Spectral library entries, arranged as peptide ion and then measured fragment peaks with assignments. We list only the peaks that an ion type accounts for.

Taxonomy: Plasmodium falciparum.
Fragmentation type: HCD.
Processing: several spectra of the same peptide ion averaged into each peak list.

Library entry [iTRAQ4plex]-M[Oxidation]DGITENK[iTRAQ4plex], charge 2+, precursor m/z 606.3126
<peaks>
145.108(34) intact tag
291.215(134) y1
343.173(40) b2-CH4SO
388.230(31) y2-NH3
400.196(14) b3-CH4SO
405.258(98) y2
407.171(38) b2
464.194(12) b3
513.278(43) b4-CH4SO
516.291(15) y3-H2O
534.301(38) y3
549.284(14) a4
574.313(999) p-CH4SO 2+
577.277(33) b4
597.310(55) p-H2O 2+
618.321(12) y4-NH3
635.348(138) y4
660.313(10) b5-H2O
743.367(18) b6-CH4SO
748.430(13) y5
805.453(99) y6
807.363(12) b6
920.481(54) y7
</peaks>
Match confidence: confident, 99%